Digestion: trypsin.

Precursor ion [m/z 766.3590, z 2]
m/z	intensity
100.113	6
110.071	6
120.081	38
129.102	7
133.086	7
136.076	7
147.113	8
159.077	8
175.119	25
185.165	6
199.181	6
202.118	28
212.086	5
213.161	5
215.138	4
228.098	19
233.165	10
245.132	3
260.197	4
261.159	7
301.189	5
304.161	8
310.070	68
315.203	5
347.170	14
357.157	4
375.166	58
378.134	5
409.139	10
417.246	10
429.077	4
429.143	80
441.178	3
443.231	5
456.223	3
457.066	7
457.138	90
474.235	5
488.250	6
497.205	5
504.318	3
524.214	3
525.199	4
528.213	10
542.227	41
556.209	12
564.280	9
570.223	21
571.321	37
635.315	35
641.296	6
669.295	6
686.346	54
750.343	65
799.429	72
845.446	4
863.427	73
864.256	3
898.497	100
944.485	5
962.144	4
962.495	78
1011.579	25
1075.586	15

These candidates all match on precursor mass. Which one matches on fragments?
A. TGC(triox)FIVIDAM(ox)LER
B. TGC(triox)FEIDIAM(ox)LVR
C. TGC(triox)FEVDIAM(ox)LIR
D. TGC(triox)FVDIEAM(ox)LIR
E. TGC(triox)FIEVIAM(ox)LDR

Option: A; peptide: TGC(triox)FIVIDAM(ox)LER. The matched b and y ions number 14 for A, 5 for B, 5 for C, 6 for D and 7 for E.

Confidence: probable
Assignments:
m/z 175.119: y1
m/z 304.161: y2
m/z 417.246: y3
m/z 564.280: y4
m/z 635.315: y5
m/z 750.343: y6
m/z 863.427: y7
m/z 962.495: y8
m/z 1075.586: y9
m/z 159.077: b2
m/z 310.070: b3
m/z 457.138: b4
m/z 570.223: b5
m/z 669.295: b6
m/z 571.321: y5-CH4SO
m/z 686.346: y6-CH4SO
m/z 799.429: y7-CH4SO
m/z 898.497: y8-CH4SO
m/z 944.485: y8-H2O
m/z 1011.579: y9-CH4SO
m/z 429.143: a4
m/z 542.227: a5
m/z 641.296: a6
m/z 185.165: internal IV-CO
m/z 213.161: internal IV
m/z 233.165: internal FI-CO
m/z 261.159: internal FI
m/z 120.081: Imm-F